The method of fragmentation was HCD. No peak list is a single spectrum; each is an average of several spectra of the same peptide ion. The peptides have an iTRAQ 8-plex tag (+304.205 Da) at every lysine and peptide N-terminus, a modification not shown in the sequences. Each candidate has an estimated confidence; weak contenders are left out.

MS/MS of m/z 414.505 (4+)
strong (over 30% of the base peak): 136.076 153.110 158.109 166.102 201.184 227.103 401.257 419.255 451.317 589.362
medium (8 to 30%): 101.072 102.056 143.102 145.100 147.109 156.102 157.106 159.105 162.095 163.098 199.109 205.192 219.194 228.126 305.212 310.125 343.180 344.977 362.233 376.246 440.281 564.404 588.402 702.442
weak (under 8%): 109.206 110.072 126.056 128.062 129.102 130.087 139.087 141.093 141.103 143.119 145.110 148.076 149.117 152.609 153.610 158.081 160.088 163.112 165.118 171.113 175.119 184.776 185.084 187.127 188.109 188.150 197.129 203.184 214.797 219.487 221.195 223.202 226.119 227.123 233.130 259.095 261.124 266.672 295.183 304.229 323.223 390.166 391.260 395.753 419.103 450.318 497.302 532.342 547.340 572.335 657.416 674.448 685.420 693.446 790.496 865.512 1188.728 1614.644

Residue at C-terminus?
Lysine, K.

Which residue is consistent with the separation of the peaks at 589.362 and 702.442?
Peak-to-peak difference 113.080; matches leucine or isoleucine (L/I), residue mass 113.084.

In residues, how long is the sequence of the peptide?
Its length is 9 residues.

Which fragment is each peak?
451.317	y1
564.404	y2
693.446	y3
790.496	y4
395.753	y4²⁺
419.255	b1
532.342	b2
589.362	b3
702.442	b4
865.512	b5
572.335	b3-NH3
685.420	b4-NH3
391.260	a1
674.448	a4
390.166	YPE internal
102.056	imm E
136.076	imm Y
305.212	intact tag

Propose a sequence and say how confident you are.
  NIGIYPEIK - very high

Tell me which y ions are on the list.
y1, y2, y3 and y4.

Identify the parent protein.
Glycerophosphodiester phosphodiesterase, periplasmic (glpQ, P09394), residues 165 to 173.

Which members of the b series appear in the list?
b1, b2, b3, b4 and b5.

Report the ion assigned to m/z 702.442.
The ion observed at m/z 702.442 is b4. It represents the first 4 residues (NIGI), charge 1+.